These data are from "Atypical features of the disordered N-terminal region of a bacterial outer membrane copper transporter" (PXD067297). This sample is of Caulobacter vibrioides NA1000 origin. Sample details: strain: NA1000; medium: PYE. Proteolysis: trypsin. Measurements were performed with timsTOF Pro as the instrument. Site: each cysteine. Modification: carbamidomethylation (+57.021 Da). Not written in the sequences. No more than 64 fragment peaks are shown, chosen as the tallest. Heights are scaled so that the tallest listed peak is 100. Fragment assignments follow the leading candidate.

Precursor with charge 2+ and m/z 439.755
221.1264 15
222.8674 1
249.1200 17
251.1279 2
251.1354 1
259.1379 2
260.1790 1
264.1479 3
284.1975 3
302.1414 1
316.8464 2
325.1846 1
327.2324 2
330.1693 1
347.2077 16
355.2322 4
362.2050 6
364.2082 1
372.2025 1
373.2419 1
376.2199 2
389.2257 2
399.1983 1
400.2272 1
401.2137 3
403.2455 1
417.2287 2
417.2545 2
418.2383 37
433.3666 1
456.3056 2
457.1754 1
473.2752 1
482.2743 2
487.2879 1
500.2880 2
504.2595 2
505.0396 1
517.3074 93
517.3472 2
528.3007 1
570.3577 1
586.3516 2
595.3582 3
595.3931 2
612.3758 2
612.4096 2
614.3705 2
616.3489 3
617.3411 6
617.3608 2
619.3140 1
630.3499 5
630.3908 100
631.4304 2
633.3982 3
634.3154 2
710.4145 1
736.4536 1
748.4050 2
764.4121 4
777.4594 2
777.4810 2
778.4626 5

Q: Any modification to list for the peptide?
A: No, none.

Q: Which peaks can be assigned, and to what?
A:
m/z 347.2077: y3
m/z 418.2383: y4
m/z 517.3074: y5
m/z 630.3908: y6
m/z 777.4594: y7
m/z 249.1200: b2
m/z 362.2050: b3
m/z 259.1379: y2-NH3
m/z 400.2272: y4-H2O
m/z 401.2137: y4-NH3
m/z 500.2880: y5-NH3
m/z 612.3758: y6-H2O
m/z 221.1264: a2
m/z 284.1975: internal-LVA
m/z 355.2322: internal-LVAA

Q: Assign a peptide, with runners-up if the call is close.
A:
* TFLVAATR | very strong, 99%

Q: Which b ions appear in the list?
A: b2 and b3.